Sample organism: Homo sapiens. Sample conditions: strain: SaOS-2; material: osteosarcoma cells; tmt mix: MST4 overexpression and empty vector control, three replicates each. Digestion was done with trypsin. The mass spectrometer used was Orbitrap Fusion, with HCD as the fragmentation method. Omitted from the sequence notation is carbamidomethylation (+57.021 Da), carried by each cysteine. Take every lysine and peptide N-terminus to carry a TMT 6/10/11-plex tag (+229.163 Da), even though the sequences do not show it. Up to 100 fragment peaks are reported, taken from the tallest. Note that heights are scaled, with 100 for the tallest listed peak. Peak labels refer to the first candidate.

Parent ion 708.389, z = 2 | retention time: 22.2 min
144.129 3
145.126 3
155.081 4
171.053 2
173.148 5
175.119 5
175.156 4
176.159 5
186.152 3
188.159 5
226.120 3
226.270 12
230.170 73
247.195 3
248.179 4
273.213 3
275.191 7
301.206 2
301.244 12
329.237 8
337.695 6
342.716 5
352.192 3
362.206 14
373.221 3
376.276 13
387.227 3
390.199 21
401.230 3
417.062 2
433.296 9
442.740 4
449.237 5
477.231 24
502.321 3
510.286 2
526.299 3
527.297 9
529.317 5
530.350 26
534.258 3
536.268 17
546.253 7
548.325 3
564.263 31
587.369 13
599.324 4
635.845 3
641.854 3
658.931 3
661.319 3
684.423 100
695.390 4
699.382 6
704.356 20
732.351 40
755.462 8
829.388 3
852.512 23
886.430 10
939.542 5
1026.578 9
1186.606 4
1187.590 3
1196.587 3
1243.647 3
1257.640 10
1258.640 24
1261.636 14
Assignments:
376.276: y1
433.296: y2
530.350: y3
587.369: y4
684.423: y5
342.716: y5^2
755.462: y6
852.512: y7
939.542: y8
1026.578: y9
390.199: b1
477.231: b2
564.263: b3
661.319: b4
732.351: b5
886.430: b7
546.253: b3-H2O
362.206: a1
449.237: a2
536.268: a3
704.356: a5
699.382: p-H2O^2
155.081: int(PG)
226.120: int(APG)
230.170: whole tag
Sequences that fit:
  CSSPAPGPGK (prob. 99%)
Mods: only the fixed ones; Formula: C55[13C]8H104N14[15N]2O18S; Calculated mass: 1414.7644 Da; Share of listed intensity explained: 69%; Backbone bonds with an ion: 9 of 9; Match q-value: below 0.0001; Protein: Actin-histidine N-methyltransferase (SETD3, Q86TU7); Observed mass: 1414.763 Da